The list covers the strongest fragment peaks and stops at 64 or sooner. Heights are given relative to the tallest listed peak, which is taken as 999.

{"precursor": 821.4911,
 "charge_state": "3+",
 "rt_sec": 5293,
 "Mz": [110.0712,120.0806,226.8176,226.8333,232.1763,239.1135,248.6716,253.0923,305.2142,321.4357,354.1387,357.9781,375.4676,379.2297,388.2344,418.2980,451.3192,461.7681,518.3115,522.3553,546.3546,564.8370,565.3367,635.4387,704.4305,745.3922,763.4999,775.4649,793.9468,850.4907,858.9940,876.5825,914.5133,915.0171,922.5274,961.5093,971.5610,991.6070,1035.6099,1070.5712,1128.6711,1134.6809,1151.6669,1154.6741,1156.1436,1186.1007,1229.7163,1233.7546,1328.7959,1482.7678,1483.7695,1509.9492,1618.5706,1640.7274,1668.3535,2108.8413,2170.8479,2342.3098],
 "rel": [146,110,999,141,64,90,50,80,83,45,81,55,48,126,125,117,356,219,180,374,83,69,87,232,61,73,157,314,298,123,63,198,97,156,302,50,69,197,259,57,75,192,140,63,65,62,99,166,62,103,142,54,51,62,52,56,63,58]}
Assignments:
ion	m/z
immonium H	110.0712
immonium F	120.0806
int TH	239.1135
int HD	253.0923
cleaved tag	305.2142
int THD	354.1387
b1	418.2980
y1	451.3192
y2	522.3553
b2	546.3546
y7 2+	564.8370
y7 2+ isotope	565.3367
y3	635.4387
b4	704.4305
y4	763.4999
b5	775.4649
b12 2+	793.9468
b13 2+	850.4907
y5	876.5825
b14 2+	914.5133
b14 2+ isotope	915.0171
b6	922.5274
y6	991.6070
b7	1035.6099
y7	1128.6711
b8	1134.6809
y8	1229.7163
b9	1233.7546
y9	1328.7959
Peptide candidates: {"[+304.2071]-LQGTAFLVVTHDLQLAK[+304.2071]": "confident"}
Modifications: a TMTpro tag on the N-terminus and a TMTpro tag on K17
Formula: C101[13C]14H190N24[15N]4O30
Error: -1.6 ppm
Cleavages seen: 15 of 16
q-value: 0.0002
Order taken from the database: G3-T4

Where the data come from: Peptides were produced with trypsin as the protease. Data acquired on Orbitrap Fusion Lumos.